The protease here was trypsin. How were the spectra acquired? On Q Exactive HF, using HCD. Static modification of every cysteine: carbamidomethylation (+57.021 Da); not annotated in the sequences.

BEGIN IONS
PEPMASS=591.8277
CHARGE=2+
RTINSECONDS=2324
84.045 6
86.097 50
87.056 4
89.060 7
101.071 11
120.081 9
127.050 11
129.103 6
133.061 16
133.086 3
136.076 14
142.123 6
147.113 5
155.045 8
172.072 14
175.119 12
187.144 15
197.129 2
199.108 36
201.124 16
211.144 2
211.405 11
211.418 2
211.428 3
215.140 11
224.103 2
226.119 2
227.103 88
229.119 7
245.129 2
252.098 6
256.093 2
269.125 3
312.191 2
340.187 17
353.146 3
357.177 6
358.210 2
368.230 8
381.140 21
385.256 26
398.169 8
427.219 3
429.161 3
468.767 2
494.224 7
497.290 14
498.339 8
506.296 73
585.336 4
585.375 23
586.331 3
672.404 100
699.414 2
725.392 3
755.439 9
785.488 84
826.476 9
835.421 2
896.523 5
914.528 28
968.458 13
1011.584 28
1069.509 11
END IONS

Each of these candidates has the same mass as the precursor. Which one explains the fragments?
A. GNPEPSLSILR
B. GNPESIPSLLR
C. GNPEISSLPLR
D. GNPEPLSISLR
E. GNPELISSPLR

C, GNPEISSLPLR. Series b and y, matched ions: 8 for A, 9 for B, 12 for C, 8 for D and 10 for E.

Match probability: 0.99
Interpreted peaks: 84.05 -> imm(E-18); 86.10 -> imm(L/I); 87.06 -> imm(N); 155.05 -> b2-17; 172.07 -> b2; 175.12 -> y1; 199.11 -> int. PE-28; 201.12 -> int. IS; 211.14 -> int. LP; 227.10 -> int. PE; 252.10 -> b3-17; 269.13 -> b3; 340.19 -> int. PEI; 368.23 -> y3-17; 381.14 -> b4-17; 385.26 -> y3; 398.17 -> b4; 427.22 -> int. PEIS; 494.22 -> b5-17; 497.29 -> y9-18^2+; 498.34 -> y4; 506.30 -> y9^2+; 585.38 -> y5; 672.40 -> y6; 785.49 -> y7; 896.52 -> y8-18; 914.53 -> y8; 1011.58 -> y9